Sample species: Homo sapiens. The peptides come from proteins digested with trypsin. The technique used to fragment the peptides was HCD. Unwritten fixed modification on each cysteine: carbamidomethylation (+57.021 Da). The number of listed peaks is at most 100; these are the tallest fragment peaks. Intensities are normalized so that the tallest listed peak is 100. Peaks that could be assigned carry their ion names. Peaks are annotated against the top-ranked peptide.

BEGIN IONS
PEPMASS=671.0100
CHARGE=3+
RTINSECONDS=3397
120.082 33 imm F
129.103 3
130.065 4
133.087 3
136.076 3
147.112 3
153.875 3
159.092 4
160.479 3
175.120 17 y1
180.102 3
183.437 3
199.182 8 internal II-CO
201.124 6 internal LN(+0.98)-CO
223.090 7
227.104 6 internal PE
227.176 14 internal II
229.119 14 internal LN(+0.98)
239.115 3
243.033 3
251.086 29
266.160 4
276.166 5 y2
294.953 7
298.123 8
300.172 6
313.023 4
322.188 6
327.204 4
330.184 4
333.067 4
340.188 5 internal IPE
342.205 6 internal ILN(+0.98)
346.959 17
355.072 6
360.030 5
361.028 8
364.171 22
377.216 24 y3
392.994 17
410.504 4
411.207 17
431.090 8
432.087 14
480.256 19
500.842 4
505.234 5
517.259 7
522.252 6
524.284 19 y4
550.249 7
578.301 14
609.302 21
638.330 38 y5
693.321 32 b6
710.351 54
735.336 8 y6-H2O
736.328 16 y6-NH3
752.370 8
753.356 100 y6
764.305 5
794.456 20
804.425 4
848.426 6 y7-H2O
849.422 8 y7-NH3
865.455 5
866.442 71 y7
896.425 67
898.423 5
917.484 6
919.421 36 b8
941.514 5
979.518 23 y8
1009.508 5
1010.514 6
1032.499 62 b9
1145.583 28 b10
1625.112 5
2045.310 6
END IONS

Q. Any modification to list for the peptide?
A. Yes, the peptide has deamidation on N12.

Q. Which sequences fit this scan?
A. DPTEHIPEIILN(+0.98)NFTTR (confidence 98%)

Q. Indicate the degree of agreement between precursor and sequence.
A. Using the theoretical m/z of 671.0092, one obtains an error of +1.2 ppm.

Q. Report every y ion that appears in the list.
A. y1, y2, y3, y4, y5, y6, y7 and y8.

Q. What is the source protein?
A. Ribosome production factor 1 (RPF1, Q9H9Y2), residues 238 to 254.

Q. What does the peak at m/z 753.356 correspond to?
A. m/z: 753.356 | Ion: y6 | Description: the last 6 residues (NNFTTR), charge 1+